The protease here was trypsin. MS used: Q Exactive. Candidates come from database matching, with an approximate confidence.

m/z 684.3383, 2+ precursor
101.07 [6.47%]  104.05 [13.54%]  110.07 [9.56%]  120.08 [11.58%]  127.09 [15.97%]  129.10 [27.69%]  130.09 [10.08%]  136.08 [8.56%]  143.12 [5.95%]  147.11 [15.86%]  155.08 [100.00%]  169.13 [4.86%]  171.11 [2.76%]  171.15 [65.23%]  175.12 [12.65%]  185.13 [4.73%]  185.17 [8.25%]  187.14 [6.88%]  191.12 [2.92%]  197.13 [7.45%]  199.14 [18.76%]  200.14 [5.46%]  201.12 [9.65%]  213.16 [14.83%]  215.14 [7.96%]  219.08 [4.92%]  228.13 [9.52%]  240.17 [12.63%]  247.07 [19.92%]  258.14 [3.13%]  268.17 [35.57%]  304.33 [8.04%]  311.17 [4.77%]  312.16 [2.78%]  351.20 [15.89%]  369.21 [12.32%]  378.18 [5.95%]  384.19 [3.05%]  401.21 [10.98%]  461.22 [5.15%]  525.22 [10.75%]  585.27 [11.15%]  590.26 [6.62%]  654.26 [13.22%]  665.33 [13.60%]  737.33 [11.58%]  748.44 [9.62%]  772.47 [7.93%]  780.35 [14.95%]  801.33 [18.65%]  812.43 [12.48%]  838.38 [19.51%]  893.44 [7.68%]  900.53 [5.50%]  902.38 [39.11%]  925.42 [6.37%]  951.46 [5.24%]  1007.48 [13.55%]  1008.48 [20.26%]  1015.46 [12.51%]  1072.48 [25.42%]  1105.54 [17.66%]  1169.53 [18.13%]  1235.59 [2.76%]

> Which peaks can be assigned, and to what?
147.11 y1+ +K, 378.18 y3+ +CQ, 525.22 y4+ +M(ox), 654.26 y5+ +E, 801.33 y6+ +F, 902.38 y7+ +T, 1015.46 y8+ +L, 1072.48 y9+ +G, 1169.53 y10+ +P, 585.27 y10++, 199.14 b2+ +VV, 129.10 y1-H2O+, 130.09 y1-NH3+, 258.14 y2-NH3+, 461.22 y4-CH4SO+, 590.26 y5-CH4SO+, 737.33 y6-CH4SO+, 838.38 y7-CH4SO+, 951.46 y8-CH4SO+, 1008.48 y9-CH4SO+, 1105.54 y10-CH4SO+, 171.15 a2+, 268.17 int. PGL, 369.21 int. PGLT, 101.07 imm. Q, 104.05 imm. M, 120.08 imm. F

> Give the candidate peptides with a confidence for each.
VVPGLTFEM(ox)CQK, 99%

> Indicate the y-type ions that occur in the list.
y1, y3, y4, y5, y6, y7, y8, y9 and y10.

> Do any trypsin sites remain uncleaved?
None.

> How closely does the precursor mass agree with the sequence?
The m/z calculates to 684.3385, so the error is -0.3 ppm.

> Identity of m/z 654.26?
What appears at m/z 654.26 is y5+, namely the last 5 residues (EMCQK), charge 1+.